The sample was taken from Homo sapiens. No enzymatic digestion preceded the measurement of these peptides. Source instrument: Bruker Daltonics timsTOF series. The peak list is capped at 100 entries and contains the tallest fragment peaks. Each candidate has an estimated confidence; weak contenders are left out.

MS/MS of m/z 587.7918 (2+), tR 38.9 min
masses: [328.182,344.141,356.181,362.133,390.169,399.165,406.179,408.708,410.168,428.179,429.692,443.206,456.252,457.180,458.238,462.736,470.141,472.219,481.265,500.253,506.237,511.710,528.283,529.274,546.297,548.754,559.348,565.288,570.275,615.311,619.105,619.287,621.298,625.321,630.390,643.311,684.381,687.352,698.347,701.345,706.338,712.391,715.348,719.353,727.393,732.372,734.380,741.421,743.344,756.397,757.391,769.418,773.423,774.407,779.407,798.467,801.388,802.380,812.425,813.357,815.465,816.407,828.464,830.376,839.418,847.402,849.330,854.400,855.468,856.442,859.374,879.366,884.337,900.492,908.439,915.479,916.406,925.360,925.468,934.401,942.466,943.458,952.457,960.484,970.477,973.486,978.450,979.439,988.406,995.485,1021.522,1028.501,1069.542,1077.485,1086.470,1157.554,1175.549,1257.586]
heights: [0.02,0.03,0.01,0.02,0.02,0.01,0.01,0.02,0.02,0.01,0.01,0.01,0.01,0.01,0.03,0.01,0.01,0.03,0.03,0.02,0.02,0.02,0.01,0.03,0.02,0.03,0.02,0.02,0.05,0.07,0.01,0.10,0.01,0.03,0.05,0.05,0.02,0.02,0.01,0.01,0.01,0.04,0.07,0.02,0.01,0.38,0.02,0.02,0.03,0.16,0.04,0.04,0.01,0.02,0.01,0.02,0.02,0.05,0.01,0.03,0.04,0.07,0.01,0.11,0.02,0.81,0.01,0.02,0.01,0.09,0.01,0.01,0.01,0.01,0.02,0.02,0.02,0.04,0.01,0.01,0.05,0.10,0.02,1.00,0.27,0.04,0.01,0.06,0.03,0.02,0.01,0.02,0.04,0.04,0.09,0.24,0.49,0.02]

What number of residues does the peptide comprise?
Number of residues: 10.

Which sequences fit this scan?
{"DVLDLRGSNW": 0.99}

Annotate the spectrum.
328.182 b3, 406.179 y3, 443.206 b4, 472.219 y8-NH3++, 619.287 y5, 712.391 b6, 715.348 y6-NH3, 732.372 y6, 741.421 a7, 769.418 b7, 830.376 y7-NH3, 839.418 b8-NH3, 847.402 y7, 856.442 b8, 942.466 y8-H2O, 943.458 y8-NH3, 952.457 b9-H2O, 960.484 y8, 970.477 b9

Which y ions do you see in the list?
y3, y5, y6, y7 and y8.

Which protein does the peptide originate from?
Eukaryotic translation initiation factor 4 gamma 1 (EIF4G1, Q04637), residues 981 to 990.